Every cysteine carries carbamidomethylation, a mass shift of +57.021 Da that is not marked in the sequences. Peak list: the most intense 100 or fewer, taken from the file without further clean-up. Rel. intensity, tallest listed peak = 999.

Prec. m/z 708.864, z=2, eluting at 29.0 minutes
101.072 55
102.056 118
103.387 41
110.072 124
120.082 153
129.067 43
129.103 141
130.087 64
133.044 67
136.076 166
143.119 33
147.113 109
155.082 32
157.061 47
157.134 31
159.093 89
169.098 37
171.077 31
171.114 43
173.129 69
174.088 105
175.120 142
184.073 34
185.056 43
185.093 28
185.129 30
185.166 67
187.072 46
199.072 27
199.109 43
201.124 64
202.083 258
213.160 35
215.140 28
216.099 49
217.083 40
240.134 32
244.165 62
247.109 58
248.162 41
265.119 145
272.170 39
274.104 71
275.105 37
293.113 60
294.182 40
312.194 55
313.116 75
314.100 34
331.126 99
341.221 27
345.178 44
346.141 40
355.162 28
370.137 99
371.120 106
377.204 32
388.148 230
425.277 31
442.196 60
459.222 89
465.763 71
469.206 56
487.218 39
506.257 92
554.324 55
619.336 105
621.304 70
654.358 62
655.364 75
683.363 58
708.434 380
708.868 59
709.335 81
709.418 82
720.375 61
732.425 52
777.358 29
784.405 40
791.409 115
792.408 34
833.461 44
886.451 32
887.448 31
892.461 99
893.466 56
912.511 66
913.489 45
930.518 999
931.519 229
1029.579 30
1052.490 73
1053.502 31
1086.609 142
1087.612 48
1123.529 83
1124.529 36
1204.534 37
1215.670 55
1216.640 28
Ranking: {"NSEGVPTILEETK": 0.90}
Modifications: none
Theoretical neutral mass: 1415.7144 Da
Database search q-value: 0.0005
Source protein: Protein diaphanous homolog 1 (DIAPH1, F6Y6I7)
Location: 1281-1293
Organism: Equus caballus
Labelled peaks:
ion	m/z
Imm-E	102.056
y1-18	129.103
y1-17	130.087
y1	147.113
internal PT-28	171.114
a2	174.088
b2-18	184.073
b2-17	185.056
internal EG	187.072
internal SE-18	199.072
internal PT	199.109
b2	202.083
internal TI	215.140
internal SE	217.083
y2	248.162
internal SEG	274.104
internal PTI-18	294.182
internal PTI	312.194
b3-18	313.116
b3-17	314.100
b3	331.126
b4-18	370.137
b4-17	371.120
y3	377.204
b4	388.148
internal PTIL	425.277
a5	459.222
y8^2	465.763
b5-18	469.206
b5	487.218
internal PTILE	554.324
y5	619.336
internal PTILEE	683.363
parent^2	708.868
y7	833.461
y8-18	912.511
y8-17	913.489
y8	930.518
y8+i	931.519
y9	1029.579
y10	1086.609
y10+i	1087.612

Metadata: Sample species: Equus caballus. Protein cleavage by trypsin. Setup: Q Exactive HF, HCD.